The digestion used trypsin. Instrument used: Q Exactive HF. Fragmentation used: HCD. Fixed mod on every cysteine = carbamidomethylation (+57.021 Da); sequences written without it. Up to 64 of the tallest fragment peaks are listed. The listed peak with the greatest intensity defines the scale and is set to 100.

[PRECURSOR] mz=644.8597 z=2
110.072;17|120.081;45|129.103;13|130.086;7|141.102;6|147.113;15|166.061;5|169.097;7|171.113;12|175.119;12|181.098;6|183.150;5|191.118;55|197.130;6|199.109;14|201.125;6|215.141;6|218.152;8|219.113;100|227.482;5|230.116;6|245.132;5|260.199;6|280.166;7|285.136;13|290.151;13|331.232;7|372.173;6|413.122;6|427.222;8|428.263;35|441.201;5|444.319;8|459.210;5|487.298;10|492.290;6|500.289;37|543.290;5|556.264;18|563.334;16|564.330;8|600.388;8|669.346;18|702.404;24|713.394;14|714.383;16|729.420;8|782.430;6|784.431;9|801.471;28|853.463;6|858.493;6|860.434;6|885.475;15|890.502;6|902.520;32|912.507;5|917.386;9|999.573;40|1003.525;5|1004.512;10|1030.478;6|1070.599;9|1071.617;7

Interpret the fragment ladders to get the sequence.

With m/z 644.8597 and charge 2+, the precursor has a neutral mass of 1287.705 Da.

For the y series, read from the C-terminus and start from water plus a proton (19.018):
y1 147.113: +128.095 = K
y2 218.152: +71.039 = A
y3 331.232: +113.080 = L/I
y4 444.319: +113.087 = L/I
y6 702.404: +258.085 = a gap consistent with E + E
y7 801.471: +99.067 = V
y8 902.520: +101.049 = T
y9 999.573: +97.053 = P
y10 1070.599: +71.026 = A
The gap from the last y ion to the whole peptide (MH+) is 218.11, which corresponds to maybe A + F; order not shown

Take a proton (1.007) as the start and read the b series from the N-terminus:
b2 219.113: +218.106 = maybe A + F; order not shown
b3 290.151: +71.038 = A

The steps fix <gap 218.106>APTV<gap 258.085>LLAK, where a mass stands for residues that they leave open. L is written for L/I.

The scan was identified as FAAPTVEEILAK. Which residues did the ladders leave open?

- FA: calculated 218.106, observed 218.106
- EE: calculated 258.085, observed 258.085
The peptide's calculated mass is 1287.707 Da.

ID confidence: 99%
Annotated peaks:
F immonium: 120.081
y1-H2O: 129.103
y1-NH3: 130.086
internal AP-CO: 141.102
y1: 147.113
internal AP: 169.097
internal PT-CO: 171.113
internal PT-H2O: 181.098
a2: 191.118
internal PT: 199.109
y2-NH3: 201.125
y2: 218.152
b2: 219.113
b3: 290.151
y3: 331.232
internal PTVE: 427.222
y4: 444.319
internal TVEE: 459.210
y9++: 500.289
internal PTVEE: 556.264
internal PTVEEI: 669.346
y6: 702.404
y7: 801.471
y8: 902.520
y9: 999.573
y10: 1070.599